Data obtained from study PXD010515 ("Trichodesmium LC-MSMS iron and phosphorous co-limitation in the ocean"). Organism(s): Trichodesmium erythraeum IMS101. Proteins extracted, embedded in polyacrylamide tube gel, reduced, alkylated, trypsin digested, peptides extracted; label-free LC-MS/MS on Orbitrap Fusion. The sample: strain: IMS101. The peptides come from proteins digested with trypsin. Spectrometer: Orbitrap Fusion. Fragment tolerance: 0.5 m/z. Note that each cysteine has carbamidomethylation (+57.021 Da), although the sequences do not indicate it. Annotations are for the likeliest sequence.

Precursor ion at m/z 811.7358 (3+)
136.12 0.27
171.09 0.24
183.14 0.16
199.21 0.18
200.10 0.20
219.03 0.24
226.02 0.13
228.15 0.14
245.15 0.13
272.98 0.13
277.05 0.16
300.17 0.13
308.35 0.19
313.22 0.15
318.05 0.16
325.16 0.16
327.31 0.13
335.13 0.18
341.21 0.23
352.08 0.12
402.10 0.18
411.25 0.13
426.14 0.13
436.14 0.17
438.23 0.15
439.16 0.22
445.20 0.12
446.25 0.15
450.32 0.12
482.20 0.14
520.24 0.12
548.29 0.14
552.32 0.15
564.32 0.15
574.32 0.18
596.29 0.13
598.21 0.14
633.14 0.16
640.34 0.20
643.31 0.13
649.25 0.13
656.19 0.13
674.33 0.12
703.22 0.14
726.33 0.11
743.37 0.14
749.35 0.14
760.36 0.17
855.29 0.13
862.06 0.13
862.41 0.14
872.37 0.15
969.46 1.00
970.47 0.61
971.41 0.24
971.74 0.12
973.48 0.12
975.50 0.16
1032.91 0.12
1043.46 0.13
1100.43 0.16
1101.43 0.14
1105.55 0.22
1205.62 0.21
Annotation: 969.46 y(8); 970.47 y(8)+i; 136.12 immonium Y; 1205.62 y(10); 402.10 y(3); 318.05 b(3); 872.37 y(7); 743.37 y(6); 726.33 y(6)-NH3
Hits:
1) EGMYIVQMFEHVPELLDQVR (90%)
Modifications: none; Calculated monoisotopic mass: 2432.1868 Da; Error: -0.5 ppm; Explained intensity: 25%; Bond coverage: 6 of 19; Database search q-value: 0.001; Protein match: ATP-dependent zinc metalloprotease FtsH (ftsH, Q10ZF7); Location: 115-134; Neutral mass: 2432.186 Da